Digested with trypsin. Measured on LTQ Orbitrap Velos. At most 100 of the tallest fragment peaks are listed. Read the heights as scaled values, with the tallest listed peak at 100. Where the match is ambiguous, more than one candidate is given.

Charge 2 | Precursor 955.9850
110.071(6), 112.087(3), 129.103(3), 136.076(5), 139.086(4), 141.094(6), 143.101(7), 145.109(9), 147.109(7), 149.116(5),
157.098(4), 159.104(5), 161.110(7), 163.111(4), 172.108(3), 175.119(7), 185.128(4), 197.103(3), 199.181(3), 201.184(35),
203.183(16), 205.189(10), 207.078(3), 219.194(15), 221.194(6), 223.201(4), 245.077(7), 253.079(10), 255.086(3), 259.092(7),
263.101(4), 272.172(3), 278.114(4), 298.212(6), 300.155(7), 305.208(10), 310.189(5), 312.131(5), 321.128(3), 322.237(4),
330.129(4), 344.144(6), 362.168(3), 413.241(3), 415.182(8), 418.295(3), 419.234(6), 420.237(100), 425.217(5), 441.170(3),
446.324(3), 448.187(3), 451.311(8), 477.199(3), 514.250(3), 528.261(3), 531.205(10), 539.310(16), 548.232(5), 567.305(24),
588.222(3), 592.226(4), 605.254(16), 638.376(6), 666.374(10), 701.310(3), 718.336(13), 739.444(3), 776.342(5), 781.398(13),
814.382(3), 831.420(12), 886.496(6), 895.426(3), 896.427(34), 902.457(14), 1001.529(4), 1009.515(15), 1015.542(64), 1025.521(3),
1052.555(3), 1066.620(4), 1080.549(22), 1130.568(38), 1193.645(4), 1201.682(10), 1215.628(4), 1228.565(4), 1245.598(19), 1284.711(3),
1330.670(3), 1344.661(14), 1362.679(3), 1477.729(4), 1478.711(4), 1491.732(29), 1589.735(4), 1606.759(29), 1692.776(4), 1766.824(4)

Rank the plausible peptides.
#1 (+304.21)-DFVDDLALLGRDEE - 0.99

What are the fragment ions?
- 112.09: R-NH3 immonium
- 185.13: internal LA
- 245.08: internal DE
- 259.09: y2-H2O+
- 298.21: internal LAL
- 300.16: internal DLA
- 330.13: internal VDD
- 344.14: internal DDL
- 362.17: internal FVD
- 413.24: internal DLAL
- 415.18: internal DDLA
- 420.24: b1+
- 477.20: internal FVDD
- 531.21: y4-NH3+
- 539.31: a2+
- 548.23: y4+
- 567.31: b2+
- 588.22: y5-NH3+
- 605.25: y5+
- 638.38: a3+
- 666.37: b3+
- 701.31: y6-NH3+
- 718.34: y6+
- 781.40: b4+
- 831.42: y7+
- 896.43: b5+
- 902.46: y8+
- 1009.52: b6+
- 1015.54: y9+
- 1052.56: a7+
- 1080.55: b7+
- 1130.57: y10+
- 1193.65: b8+
- 1228.57: y11-NH3+
- 1245.60: y11+
- 1344.66: y12+
- 1491.73: y13+

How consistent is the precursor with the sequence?
The error is -1.1 ppm relative to the theoretical m/z of 955.9861.

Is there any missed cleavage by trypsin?
It contains 1, located after R11.